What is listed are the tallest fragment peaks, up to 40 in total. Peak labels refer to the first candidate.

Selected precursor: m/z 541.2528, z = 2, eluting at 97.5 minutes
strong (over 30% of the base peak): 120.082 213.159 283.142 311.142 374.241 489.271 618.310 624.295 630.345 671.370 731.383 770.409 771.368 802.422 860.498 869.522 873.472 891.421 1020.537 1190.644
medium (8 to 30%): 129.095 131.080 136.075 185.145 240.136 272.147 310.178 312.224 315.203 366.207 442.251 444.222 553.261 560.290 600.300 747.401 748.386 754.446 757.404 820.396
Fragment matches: 310.178 [y2+]; 553.261 [y5+]; 624.295 [y6+]; 771.368 [y7+]; 311.142 [b2+]; 283.142 [a2+]; 120.082 [Imm-F]; 136.075 [Imm-Y]
Interpretation: FYFAGADYK, probability 99%
Calculated mass: 1080.4916 Da
Precursor mass error: -0.6 ppm
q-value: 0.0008
Neutral mass: 1080.491 Da

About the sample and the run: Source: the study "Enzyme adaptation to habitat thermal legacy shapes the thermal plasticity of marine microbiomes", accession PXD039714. Sediment microbial proteins extracted, stacking SDS-PAGE gel, in-gel trypsin digestion, C18 StageTip desalting, nanoLC C18 (75 µm x 15 cm) on TripleTOF 5600, searched against site metagenomes. Sample details: organism: marine sediment microbial community; material: marine sediment proteome. Proteolytic enzyme: trypsin. The mass spectrometer used for acquisition was TripleTOF 5600.